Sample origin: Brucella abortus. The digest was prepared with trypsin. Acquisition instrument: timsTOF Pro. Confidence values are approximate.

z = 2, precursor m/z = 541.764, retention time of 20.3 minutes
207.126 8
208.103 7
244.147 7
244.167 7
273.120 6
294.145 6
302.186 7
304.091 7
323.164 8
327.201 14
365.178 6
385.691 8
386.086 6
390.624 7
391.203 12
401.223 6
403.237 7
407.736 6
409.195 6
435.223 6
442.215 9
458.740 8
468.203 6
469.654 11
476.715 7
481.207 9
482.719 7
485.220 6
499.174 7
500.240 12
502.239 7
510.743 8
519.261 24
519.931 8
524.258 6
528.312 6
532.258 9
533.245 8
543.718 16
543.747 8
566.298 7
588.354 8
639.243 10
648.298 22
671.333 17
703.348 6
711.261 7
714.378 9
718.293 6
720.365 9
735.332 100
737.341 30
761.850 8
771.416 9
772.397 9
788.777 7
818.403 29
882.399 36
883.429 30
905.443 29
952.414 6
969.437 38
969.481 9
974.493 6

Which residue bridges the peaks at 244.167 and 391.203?
Between the peaks lies a gap of 147.036, matching methionine (M) with oxidation, for which the residue mass is 147.035.

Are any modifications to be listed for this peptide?
Yes, as follows: oxidation on M7.

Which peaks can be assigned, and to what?
y2 at 244.167, y3 at 391.203, y4 at 519.261, y5 at 648.298, y6 at 735.332, y7 at 882.399, y8 at 969.437, y8 2+ at 485.220, b4 at 435.223, y3-CH4SO at 327.201, y4-NH3 at 502.239, y6-CH4SO at 671.333, y6-NH3 at 718.293, y7-CH4SO at 818.403, y8-NH3 at 952.414, y8-NH3 2+ at 476.715, parent-NH3 2+ at 533.245

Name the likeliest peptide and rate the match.
LSFSEQM[+15.9949]PK - 99%

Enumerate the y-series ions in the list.
y2, y3, y4, y5, y6, y7 and y8.

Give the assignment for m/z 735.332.
It is y6 at m/z 735.332: the last 6 residues (SEQMPK), charge 1+.

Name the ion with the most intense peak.
The peak at m/z 735.332 comes from y6, that is, the last 6 residues (SEQMPK), charge 1+.

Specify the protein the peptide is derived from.
DUF1176 domain-containing protein (BruAb1_1498, Q57C08), residues 67 to 75.